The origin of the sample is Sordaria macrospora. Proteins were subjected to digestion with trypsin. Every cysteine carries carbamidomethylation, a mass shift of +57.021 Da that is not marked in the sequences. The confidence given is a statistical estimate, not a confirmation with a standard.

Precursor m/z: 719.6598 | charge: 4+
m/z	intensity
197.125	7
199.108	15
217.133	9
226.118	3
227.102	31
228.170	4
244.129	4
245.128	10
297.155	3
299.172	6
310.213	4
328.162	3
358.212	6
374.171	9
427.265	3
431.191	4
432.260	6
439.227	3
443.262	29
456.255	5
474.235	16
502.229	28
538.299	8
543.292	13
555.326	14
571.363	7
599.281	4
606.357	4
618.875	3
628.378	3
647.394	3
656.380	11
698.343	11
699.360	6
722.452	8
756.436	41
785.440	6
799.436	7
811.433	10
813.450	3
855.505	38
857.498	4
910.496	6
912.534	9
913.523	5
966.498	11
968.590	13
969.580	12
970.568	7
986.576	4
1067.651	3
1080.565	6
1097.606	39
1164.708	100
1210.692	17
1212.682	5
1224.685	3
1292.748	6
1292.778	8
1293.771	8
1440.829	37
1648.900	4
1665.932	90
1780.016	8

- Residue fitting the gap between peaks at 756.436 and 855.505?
  The separation is 99.069, consistent with valine (V) at residue mass 99.068.

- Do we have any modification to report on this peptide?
  Modifications to report: none.

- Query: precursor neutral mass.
  Applying (m/z − 1.00728) × 4 yields 2874.610 Da.

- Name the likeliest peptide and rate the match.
  VKQAQPFLGQLPEFGAPVIVGQKPAQK [99%]

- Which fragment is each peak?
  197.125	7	none
199.108	15	PE-CO internal
217.133	9	PF-CO internal
226.118	3	QP internal
227.102	31	PE internal
228.170	4	b2+
244.129	4	none
245.128	10	PF internal
297.155	3	AQP internal
299.172	6	LGQ internal
310.213	4	PVI internal
328.162	3	QAQ internal
358.212	6	PFL internal
374.171	9	PEF internal
427.265	3	b4+
431.191	4	PEFG internal
432.260	6	none
439.227	3	none
443.262	29	y4+
456.255	5	KQAQ internal
474.235	16	none
502.229	28	PEFGA internal
538.299	8	b5-NH3+
543.292	13	PFLGQ internal
555.326	14	b5+
571.363	7	y5+
599.281	4	PEFGAP internal
606.357	4	none
618.875	3	none
628.378	3	none
647.394	3	none
656.380	11	PFLGQL internal
698.343	11	none
699.360	6	none
722.452	8	none
756.436	41	y7+
785.440	6	none
799.436	7	b7+
811.433	10	none
813.450	3	none
855.505	38	y8+
857.498	4	none
910.496	6	b26+++
912.534	9	b8+
913.523	5	none
966.498	11	none
968.590	13	y9+
969.580	12	none
970.568	7	none
986.576	4	none
1067.651	3	y10+
1080.565	6	b10-NH3+
1097.606	39	b10+
1164.708	100	y11+
1210.692	17	b11+
1212.682	5	none
1224.685	3	none
1292.748	6	none
1292.778	8	y13+
1293.771	8	y13+ isotope
1440.829	37	none
1648.900	4	y16-NH3+
1665.932	90	y16+
1780.016	8	none

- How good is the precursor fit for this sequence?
  Compared with the calculated m/z (719.6603), the error amounts to -0.7 ppm.

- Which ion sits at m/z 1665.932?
  For m/z 1665.932, the assignment is y16+: the last 16 residues (PEFGAPVIVGQKPAQK), charge 1+.

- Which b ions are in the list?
  b2, b4, b5, b7, b8, b10, b11 and b26.